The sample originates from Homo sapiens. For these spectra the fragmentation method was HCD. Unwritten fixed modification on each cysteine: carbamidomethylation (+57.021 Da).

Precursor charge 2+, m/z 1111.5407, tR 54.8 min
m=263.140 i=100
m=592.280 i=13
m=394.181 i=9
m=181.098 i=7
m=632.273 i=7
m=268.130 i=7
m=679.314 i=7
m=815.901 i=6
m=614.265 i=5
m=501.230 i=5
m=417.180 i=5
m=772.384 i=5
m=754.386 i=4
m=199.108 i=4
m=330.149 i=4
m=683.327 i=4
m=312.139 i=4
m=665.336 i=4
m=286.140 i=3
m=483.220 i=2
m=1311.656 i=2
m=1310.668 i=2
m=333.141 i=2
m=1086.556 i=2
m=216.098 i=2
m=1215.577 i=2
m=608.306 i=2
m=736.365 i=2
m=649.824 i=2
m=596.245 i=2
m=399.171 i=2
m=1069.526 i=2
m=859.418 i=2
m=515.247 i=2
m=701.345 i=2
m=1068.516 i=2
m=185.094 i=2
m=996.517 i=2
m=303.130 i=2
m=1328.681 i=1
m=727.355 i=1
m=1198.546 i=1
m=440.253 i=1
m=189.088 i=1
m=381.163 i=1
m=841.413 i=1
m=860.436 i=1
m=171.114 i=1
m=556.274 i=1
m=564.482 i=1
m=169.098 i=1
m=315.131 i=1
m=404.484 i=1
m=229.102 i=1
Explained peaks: 263.14 (y2), 394.18 (y3), 592.28 (y5), 679.31 (y6), 189.09 (b2), 333.14 (b4), 501.23 (b6), 701.35 (b8), 772.38 (b9), 859.42 (b10), 1086.56 (b12), 1215.58 (b13), 1328.68 (b14), 315.13 (b4-H2O), 483.22 (b6-H2O), 683.33 (b8-H2O), 754.39 (b9-H2O), 841.41 (b10-H2O), 1069.53 (b12-NH3), 1198.55 (b13-NH3), 1310.67 (b14-H2O), 1311.66 (b14-NH3), 169.10 (internal PA), 171.11 (internal PT-CO), 181.10 (internal PT-H2O), 185.09 (internal SP), 199.11 (internal PT), 216.10 (internal SQ), 229.10 (internal MP), 268.13 (internal SPT-H2O), 286.14 (internal SPT), 303.13 (internal SQS), 312.14 (internal PTM-H2O), 330.15 (internal PTM), 417.18 (internal SPTM), 440.25 (internal PASLA)
Peptide: STGSPASLASNLEISQSPTMPF, probability 99%
PTMs: none | Chemical formula: C95H152N24O35S | Protein match: TIR domain-containing adapter molecule 1 (TICAM1, Q8IUC6) | Protein positions: 196-217 | Residues the ladder does not order: S1-T2, G3-S4, P5-A6, S7-L8, N11-L12, S15-Q16, P18-T19, P21-F22